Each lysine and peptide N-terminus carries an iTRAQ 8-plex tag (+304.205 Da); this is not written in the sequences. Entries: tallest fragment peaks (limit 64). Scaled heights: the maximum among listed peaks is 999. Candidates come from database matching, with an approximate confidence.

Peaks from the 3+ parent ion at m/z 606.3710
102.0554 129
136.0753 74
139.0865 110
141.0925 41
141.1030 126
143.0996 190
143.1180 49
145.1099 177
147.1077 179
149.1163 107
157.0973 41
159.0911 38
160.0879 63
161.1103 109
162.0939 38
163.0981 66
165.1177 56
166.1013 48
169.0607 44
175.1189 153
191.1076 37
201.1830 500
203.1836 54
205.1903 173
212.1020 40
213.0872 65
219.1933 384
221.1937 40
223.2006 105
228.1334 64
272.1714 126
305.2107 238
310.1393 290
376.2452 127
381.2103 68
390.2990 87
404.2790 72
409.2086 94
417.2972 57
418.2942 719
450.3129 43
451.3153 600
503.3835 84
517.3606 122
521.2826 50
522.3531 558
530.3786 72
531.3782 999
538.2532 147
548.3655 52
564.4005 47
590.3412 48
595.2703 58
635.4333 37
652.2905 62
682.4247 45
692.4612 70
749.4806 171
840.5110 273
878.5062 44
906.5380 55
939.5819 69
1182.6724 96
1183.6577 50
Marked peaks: Imm-E (102.0554); PD internal (213.0872); GGL internal (228.1334); cleaved tag (305.2107); PPD internal (310.1393); a1+ (390.2990); PPDV internal (409.2086); b1+ (418.2942); y1+ (451.3153); a2+ (503.3835); y2+ (522.3531); b2+ (531.3782); PPDVEG internal (595.2703); y3+ (635.4333); y4+ (692.4612); y5+ (749.4806); b5+ (840.5110); b6+ (939.5819); b9+ (1182.6724)
First choice: ILPPDVEGGLAK
Match confidence: firm
Precursor error: -0.4 ppm
Share of listed intensity explained: 52%
Bond coverage: 9 of 11
From protein: Calcium-transporting ATPase (A0A3Q1EGS4)
Residues: 530-541
Organism: Acanthochromis polyacanthus
Neutral mass: 1816.091 Da

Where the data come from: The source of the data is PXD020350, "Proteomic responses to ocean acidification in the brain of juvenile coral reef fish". Source organism: Acanthochromis polyacanthus. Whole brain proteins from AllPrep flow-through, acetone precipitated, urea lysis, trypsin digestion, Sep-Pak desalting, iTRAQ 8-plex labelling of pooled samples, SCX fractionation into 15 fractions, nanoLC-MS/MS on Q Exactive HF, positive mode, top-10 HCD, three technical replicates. The sample: material: whole brain; time: juvenile, 5 weeks old; extract: protein, tryptic peptides, SCX fractionated; mixed channels: control and elevated CO2 (short-term, long-term, inter-generational) for sensitive and tolerant parental phenotypes. The protease here was trypsin. Instrument used: Q Exactive HF.